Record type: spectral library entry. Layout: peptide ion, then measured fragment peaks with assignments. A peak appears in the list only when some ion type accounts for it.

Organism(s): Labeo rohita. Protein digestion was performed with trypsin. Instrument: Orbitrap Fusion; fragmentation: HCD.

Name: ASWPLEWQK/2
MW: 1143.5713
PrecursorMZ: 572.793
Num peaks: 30
129.1010 4 y1-18
130.0849 2 y1-17
131.0803 3 a2
147.1114 5 y1
159.0769 4 b2
159.0902 100 imm(W)
183.1474 4 internal PL-28
211.1422 4 internal PL
246.1215 4 internal SW-28
256.1058 4 internal SW-18
257.1582 2 y2-18
258.1424 4 y2-17
274.1158 4 internal SW
275.1691 4 y2
315.1421 4 internal WQ
327.1421 11 b3-18
340.1837 11 internal PLE
400.7153 17 y6(2+)
424.1948 1 b4-18
461.2467 11 y3
485.2414 3 y7-17(2+)
493.7540 4 y7(2+)
526.2619 7 internal WPLE
590.2873 11 y4
654.3171 6 internal PLEWQ
703.3701 9 y5
782.4124 2 y6-18
783.3994 3 y6-17
800.4211 81 y6
986.4963 5 y7
Certainty: 99%

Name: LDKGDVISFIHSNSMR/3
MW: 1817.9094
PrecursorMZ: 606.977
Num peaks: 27
110.0701 49 imm(H)
120.0795 67 imm(F)
175.1172 60 y1
201.1215 59 a2
229.1165 14 b2
272.1220 19 internal GDV
366.1628 51 y6(2+)
496.2421 17 y8(2+)
507.2331 14 y4
529.2557 16 b5
530.9338 42 y14(3+)
539.7483 15 y9(2+)
569.2798 16 y15(3+)
594.2617 83 y5
596.2925 27 y10(2+)
601.3043 19 prec-17(3+)
628.3224 21 b6
731.3199 100 y6
731.8499 43 y13(2+)
732.3452 52 y13(2+)+i
795.8958 22 y14(2+)
796.3990 35 y14(2+)+i
844.4000 38 y7
853.4116 39 y15(2+)
991.4580 19 y8
1078.4998 45 y9
1191.5924 19 y10
Certainty: 99%